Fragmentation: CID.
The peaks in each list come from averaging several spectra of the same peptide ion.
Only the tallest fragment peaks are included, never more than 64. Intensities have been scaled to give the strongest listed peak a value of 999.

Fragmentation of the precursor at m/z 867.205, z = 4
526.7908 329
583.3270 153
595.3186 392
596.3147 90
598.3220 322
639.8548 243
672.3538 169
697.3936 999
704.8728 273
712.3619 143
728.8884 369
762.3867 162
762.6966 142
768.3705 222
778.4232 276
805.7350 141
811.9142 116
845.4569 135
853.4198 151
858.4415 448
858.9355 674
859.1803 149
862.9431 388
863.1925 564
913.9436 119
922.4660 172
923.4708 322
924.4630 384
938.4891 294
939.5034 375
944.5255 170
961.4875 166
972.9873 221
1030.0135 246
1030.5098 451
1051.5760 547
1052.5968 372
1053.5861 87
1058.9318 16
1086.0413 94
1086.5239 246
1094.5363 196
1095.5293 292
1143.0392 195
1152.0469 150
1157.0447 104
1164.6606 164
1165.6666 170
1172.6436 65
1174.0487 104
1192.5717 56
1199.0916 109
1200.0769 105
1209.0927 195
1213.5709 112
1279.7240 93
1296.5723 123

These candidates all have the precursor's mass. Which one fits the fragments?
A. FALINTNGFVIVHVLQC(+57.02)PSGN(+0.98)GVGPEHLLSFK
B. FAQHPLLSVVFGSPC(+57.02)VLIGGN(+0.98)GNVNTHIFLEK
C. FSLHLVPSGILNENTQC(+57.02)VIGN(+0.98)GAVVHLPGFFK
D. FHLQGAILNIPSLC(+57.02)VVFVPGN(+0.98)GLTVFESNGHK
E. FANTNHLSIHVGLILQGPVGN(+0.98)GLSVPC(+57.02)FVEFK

FSLHLVPSGILNENTQC(+57.02)VIGN(+0.98)GAVVHLPGFFK (C). Matches (b and y ions) = 0 for A, 0 for B, 19 for C, 1 for D and 0 for E.

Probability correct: 99%
Marked peaks: 595.3186 [y5], 845.4569 [y7 +HL], 944.5255 [y8 +V], 672.3538 [y13++], 728.8884 [y14++ +I], 778.4232 [y15++ +V], 858.4415 [y16++ +C(+57.02)], 922.4660 [y17++ +Q], 972.9873 [y18++ +T], 1030.0135 [y19++ +N], 1094.5363 [y20++ +E], 805.7350 [y22+++ +LN], 598.3220 [b5], 697.3936 [b6 +V], 938.4891 [b9 +PSG], 1051.5760 [b10 +I], 1164.6606 [b11 +L], 639.8548 [b12++ +N], 811.9142 [b15++ +ENT], 913.9436 [y17-NH3++], 1143.0392 [y21-NH3++], 1199.0916 [y22-H2O++], 862.9431 [p-NH3++++], 596.3147 [y5 isotope], 858.9355 [y16++ isotope], 863.1925 [p-NH3++++ isotope], 1030.5098 [y19++ isotope], 1052.5968 [b10 isotope], 1053.5861 [b10 2nd isotope], 1165.6666 [b11 isotope]